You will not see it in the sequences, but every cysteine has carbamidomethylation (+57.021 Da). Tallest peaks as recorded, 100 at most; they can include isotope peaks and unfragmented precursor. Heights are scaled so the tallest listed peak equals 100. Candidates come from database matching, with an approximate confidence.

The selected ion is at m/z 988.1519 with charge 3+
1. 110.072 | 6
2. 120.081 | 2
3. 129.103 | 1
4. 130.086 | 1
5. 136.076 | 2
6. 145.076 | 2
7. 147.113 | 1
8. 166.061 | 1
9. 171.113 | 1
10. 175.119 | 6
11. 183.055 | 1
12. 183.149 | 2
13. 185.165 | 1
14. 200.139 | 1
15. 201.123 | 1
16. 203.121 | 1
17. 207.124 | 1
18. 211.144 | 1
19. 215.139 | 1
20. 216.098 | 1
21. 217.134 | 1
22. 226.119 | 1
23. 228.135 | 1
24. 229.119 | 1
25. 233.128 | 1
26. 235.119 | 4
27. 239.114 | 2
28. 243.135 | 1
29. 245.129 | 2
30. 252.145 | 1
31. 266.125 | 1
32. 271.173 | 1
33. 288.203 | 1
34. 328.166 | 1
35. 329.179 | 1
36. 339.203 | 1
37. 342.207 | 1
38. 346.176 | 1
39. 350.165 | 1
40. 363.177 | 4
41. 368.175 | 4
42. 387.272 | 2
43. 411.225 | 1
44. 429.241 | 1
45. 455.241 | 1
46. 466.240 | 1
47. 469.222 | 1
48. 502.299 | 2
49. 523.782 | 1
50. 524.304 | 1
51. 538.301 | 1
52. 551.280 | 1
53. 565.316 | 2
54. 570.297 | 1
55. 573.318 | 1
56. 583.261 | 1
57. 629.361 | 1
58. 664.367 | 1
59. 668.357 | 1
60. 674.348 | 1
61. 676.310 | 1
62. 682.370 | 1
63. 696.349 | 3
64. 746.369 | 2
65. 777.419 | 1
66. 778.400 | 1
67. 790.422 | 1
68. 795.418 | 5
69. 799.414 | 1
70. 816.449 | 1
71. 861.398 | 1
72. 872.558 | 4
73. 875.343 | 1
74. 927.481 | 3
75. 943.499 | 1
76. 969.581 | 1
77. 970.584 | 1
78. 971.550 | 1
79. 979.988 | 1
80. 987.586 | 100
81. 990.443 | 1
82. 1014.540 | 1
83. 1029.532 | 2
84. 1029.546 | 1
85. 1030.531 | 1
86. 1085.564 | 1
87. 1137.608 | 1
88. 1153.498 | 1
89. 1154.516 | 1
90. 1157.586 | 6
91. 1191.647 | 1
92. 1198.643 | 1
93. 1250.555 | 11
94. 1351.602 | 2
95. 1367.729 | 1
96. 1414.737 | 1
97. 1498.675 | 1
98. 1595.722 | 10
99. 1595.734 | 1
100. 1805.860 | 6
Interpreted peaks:
mz,ion
1250.555,y10
1595.722,y13
110.072,imm(H)
175.119,y1
1157.586,b10
1805.860,y15
795.418,b7
235.119,PH internal
368.175,b3
363.177,PHQ internal
696.349,b6
746.369,y6
502.299,y4
387.272,y3
1029.532,b9
245.129,PF internal
183.149,PL-28 internal
1351.602,y11
120.081,imm(F)
239.114,HT internal
136.076,imm(Y)
203.121,a2
217.134,PF-28 internal
207.124,PH-28 internal
346.176,PFT internal
861.398,y7
573.318,PHQPL internal
583.261,b5
1498.675,y12
469.222,b4
570.297,b10-18^2+
339.203,QPL internal
350.165,b3-18
1153.498,y9
211.144,PL internal
990.443,y8
266.125,HQ internal
200.139,NI-28 internal
216.098,TN internal
328.166,PFT-18 internal
228.135,NI internal
778.400,b7-17
1367.729,b12
226.119,QP internal
668.357,a6
466.240,HTNI internal
1030.531,b9 13C
288.203,y2
676.310,y11^2+
Interpretation: MVHTNIVPHQPLPFTPYEDEDDVLR
Posterior probability: 0.99
Modified residues: none
Precursor error: +0.3 ppm
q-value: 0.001
Order taken from the database: M1-H3, P8-H9, P11-L12, E20-D21

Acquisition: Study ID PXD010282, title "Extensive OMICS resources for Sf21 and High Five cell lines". Species in the dataset: Spodoptera frugiperda and Trichoplusia ni. enzyme=trypsin. Where isotope peaks gave a fragment's charge, it was converted to its singly charged m/z.